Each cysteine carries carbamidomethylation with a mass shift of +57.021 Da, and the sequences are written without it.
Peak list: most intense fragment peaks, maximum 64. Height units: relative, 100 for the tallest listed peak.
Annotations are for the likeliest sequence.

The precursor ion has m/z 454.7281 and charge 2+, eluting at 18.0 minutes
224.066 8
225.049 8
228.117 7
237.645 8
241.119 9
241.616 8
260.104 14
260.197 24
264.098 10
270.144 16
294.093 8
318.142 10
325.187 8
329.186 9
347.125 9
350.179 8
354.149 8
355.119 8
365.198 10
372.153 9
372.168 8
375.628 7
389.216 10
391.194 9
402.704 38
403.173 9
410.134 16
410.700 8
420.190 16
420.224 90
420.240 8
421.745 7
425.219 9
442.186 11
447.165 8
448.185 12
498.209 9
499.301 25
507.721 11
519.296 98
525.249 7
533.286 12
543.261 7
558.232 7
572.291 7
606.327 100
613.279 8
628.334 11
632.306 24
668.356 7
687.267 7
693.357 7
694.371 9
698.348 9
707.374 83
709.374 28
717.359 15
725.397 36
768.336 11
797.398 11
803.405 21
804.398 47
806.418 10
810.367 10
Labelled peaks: 260.10 internal VC, 260.20 y_2, 372.15 b_4-H2O, 402.70 y_7-NH3(2+), 420.22 y_3, 448.19 internal TSVC, 519.30 y_4, 606.33 y_5, 707.37 y_6, 803.41 y_7-H2O, 804.40 y_7-NH3
Candidate sequences: {"SNTSVCLK": "99%"}
Modified residues: only the fixed ones | Calculated monoisotopic mass: 907.4433 Da | Precursor error: -1.8 ppm | Intensity explained: 49% | Backbone bonds with an ion: 5 of 7 | Protein: phosphoserine transaminase (CCNA_03323, A0A0H3CCZ2) | Protein positions: 311-318 | Taxon: Caulobacter vibrioides | Neutral mass: 907.442 Da

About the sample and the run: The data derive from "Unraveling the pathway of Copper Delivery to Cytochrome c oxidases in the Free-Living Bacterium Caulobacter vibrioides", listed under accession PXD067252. Sample source (organism): Caulobacter vibrioides NA1000. The sample: strain: NA1000; material: whole cells. Proteins were digested with trypsin. Source instrument: timsTOF Pro.